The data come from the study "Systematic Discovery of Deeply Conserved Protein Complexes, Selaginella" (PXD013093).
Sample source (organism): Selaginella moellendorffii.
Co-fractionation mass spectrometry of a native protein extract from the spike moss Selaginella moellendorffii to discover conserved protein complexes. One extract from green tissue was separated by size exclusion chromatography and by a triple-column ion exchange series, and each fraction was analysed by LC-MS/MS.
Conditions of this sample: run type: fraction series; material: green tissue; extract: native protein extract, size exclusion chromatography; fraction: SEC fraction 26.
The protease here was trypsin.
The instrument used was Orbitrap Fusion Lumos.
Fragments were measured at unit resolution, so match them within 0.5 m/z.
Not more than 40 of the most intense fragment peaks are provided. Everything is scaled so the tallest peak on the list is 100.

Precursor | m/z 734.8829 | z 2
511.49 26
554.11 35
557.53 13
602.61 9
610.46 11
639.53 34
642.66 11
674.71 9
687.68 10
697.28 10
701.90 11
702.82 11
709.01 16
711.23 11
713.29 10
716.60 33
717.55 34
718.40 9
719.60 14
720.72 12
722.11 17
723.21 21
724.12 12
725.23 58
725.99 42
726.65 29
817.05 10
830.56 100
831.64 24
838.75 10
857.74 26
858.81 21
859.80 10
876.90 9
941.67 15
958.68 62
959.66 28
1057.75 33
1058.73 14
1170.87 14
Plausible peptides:
1. GQILVQPMTGGPDR - 0.90
Monoisotopic mass: 1467.7504 Da
Bond coverage: 6 of 13
Precursor neutral mass: 1467.751 Da
Order taken from the database: G1-Q2, P7-M8, T9-R14
Matched peaks:
ion	m/z
b5	511.49
y6	602.61
b6	639.53
y12++	642.66
b7-NH3	719.60
y8	830.56
y8 iso1	831.64
y9	958.68
y9 iso1	959.66
y10	1057.75
y10 iso1	1058.73
y11	1170.87